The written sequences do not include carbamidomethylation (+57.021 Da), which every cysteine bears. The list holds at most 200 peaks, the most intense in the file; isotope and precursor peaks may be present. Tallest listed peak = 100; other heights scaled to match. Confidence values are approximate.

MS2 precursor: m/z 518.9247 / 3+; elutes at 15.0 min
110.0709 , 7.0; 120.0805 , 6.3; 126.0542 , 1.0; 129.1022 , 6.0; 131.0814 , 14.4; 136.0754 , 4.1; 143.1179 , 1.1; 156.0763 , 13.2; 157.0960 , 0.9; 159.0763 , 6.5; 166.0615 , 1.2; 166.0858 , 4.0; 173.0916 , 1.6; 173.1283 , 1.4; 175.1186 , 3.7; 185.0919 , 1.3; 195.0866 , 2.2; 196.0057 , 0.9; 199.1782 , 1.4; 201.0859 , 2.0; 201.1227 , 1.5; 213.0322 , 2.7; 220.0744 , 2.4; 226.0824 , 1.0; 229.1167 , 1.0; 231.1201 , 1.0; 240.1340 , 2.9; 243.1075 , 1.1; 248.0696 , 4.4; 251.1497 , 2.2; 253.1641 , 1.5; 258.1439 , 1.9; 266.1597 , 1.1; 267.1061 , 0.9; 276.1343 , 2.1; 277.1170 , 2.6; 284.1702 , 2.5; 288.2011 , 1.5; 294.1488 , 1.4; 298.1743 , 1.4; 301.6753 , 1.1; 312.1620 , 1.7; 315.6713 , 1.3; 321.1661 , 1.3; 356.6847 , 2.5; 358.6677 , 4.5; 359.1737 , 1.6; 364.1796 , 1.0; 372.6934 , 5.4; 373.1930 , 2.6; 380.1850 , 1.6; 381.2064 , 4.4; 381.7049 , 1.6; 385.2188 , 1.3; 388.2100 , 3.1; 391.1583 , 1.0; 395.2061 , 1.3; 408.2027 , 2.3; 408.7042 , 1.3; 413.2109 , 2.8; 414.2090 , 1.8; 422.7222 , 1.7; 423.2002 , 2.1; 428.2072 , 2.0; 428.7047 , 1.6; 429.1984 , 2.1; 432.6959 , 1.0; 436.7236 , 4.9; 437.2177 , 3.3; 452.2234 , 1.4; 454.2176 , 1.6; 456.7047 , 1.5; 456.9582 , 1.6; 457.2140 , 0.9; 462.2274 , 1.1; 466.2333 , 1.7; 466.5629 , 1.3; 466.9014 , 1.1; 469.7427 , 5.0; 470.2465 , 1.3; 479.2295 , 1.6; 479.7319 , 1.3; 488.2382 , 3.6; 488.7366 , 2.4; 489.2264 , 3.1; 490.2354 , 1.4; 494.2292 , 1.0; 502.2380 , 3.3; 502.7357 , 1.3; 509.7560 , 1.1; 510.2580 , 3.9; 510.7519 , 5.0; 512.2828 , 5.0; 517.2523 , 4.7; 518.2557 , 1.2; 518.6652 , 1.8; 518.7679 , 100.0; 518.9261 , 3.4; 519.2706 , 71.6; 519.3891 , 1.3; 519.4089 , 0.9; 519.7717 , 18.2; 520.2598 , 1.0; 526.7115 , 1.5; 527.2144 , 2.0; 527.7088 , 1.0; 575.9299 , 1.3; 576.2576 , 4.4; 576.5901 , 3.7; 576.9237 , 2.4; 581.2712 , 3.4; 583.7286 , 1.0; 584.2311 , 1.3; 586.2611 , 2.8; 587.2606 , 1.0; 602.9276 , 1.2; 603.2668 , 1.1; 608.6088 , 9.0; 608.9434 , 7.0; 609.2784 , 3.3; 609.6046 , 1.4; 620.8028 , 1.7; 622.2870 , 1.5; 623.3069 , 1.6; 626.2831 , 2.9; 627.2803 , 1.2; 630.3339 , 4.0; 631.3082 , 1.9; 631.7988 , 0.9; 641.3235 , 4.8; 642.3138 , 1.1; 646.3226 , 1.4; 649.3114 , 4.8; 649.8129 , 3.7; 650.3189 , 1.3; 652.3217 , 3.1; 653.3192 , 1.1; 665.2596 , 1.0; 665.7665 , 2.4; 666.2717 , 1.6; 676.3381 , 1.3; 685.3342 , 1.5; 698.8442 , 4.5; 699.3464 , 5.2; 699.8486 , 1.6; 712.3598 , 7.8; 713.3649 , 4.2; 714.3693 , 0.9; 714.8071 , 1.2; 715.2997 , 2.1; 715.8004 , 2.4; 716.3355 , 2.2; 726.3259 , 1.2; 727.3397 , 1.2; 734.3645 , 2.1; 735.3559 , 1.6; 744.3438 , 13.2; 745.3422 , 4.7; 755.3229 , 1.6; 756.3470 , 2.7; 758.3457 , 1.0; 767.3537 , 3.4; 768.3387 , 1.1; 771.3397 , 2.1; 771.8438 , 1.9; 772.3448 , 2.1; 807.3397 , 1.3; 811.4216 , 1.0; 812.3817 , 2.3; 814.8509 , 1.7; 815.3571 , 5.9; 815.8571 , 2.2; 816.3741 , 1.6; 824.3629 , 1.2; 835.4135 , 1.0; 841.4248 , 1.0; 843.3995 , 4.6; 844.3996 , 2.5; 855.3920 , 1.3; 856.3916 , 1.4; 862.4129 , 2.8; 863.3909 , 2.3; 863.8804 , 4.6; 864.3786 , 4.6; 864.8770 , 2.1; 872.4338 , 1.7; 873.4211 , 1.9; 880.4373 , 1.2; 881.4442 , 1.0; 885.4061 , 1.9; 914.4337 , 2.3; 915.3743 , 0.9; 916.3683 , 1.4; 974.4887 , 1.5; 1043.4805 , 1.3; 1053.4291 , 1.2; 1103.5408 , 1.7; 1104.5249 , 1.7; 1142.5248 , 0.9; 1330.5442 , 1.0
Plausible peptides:
1. SAVGHEYVAEVEKH: 99%
Modifications: none
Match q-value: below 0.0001
Protein match: Hematopoietic lineage cell-specific protein (HCLS1, P14317)
Residues: 97-110
Organism: Homo sapiens
Peptide ends: one end was not made by the enzyme
Matched peaks: a(2) 131.0814 | y(1) 156.0763 | y(6) 712.3598 | immonium H 110.0709 | b(2) 159.0763 | y(12)++ 13C 699.3464 | y(4) 512.2828 | y(11)++ 649.3114 | y(5) 641.3235 | b(8) 843.3995 | y(12)++ 698.8442 | y(6) 13C 713.3649 | immonium Y 136.0754 | y(11)++ 13C 649.8129 | prec+++ 518.9261 | b(6) 581.2712 | b(3)-H2O 240.1340 | y(3) 413.2109 | b(8) 13C 844.3996 | y(6)++ 356.6847 | y(2) 284.1702 | b(9) 914.4337 | int. VGHE 423.2002 | y(13)++ 734.3645 | int. AEVE 429.1984 | b(3) 258.1439 | y(12)+++ 466.2333 | y(5)-H2O++ 312.1620 | y(10)++ 620.8028 | y(9) 1103.5408 | y(5)-H2O 623.3069 | y(12)++ 13C2 699.8486 | y(8) 974.4887 | b(5) 452.2234 | b(10) 1043.4805 | y(5)++ 321.1661 | y(11)++ 13C2 650.3189 | y(3)-H2O 395.2061 | b(7)-H2O 726.3259 | y(2)-H2O 266.1597 | y(7) 811.4216 | y(6) 13C2 714.3693

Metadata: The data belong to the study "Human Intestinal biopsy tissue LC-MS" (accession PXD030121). Species: Homo sapiens. Sample conditions: material: colon biopsy tissue; clinical group: severe ulcerative colitis; treatment: none (no infliximab history). The peptides result from digestion with trypsin. Fragmentation: HCD; instrument: Orbitrap Exploris 480.